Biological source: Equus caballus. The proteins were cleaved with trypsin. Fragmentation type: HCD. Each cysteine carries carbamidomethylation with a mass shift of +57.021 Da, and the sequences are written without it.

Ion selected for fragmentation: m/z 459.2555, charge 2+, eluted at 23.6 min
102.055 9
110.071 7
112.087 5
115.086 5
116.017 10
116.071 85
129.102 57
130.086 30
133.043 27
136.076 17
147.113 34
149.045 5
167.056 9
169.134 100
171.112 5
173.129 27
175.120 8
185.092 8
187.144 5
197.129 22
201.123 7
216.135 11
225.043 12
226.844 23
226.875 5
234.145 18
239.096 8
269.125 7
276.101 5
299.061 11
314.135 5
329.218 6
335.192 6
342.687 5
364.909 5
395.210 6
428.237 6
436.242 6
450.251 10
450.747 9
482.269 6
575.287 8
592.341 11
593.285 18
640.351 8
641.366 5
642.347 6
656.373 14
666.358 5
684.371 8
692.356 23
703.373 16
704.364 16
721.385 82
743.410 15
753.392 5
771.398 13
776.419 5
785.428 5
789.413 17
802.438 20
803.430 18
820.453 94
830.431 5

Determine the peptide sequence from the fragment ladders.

In neutral form, the 2+ precursor at m/z 459.2555 has a mass of 916.496 Da.

y ladder, read from the C-terminal end, beginning with water plus a proton (19.018):
y1 147.113: +128.095 = K
y2 234.145: +87.032 = S
y3 335.192: +101.047 = T
y4 436.242: +101.050 = T
y5 592.341: +156.099 = R
y6 721.385: +129.044 = E
y7 820.453: +99.068 = V
Delta (MH+ - last y): 97.05 = P

We read the b series from the N-terminus, starting from a proton (1.007):
b2 197.129: +196.122 = a gap that may be P + V (this step gives no order)
b4 482.269: +285.140 = a gap that may be E + R, or V + W (this step gives no order)
b6 684.371: +202.102 = possibly T + T
b7 771.398: +87.027 = S
Delta mass, final b ion to full peptide (MH+ minus water): 128.10 = K

The peptide comes out as PVERTTSK, calculated mass 916.498 Da.

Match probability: 99%
Fragment annotation:
imm. E 102.055
imm. R-NH3 112.087
y_1-H2O+ 129.102
y_1-NH3+ 130.086
y_1+ 147.113
a_2+ 169.134
b_2+ 197.129
y_2-H2O+ 216.135
y_2+ 234.145
y_3+ 335.192
b_6++ 342.687
y_4+ 436.242
p-H2O++ 450.251
p-NH3++ 450.747
b_4+ 482.269
y_5+ 592.341
a_6+ 656.373
b_6-H2O+ 666.358
b_6+ 684.371
y_6-H2O+ 703.373
y_6-NH3+ 704.364
y_6+ 721.385
a_7+ 743.410
b_7-H2O+ 753.392
b_7+ 771.398
y_7-H2O+ 802.438
y_7-NH3+ 803.430
y_7+ 820.453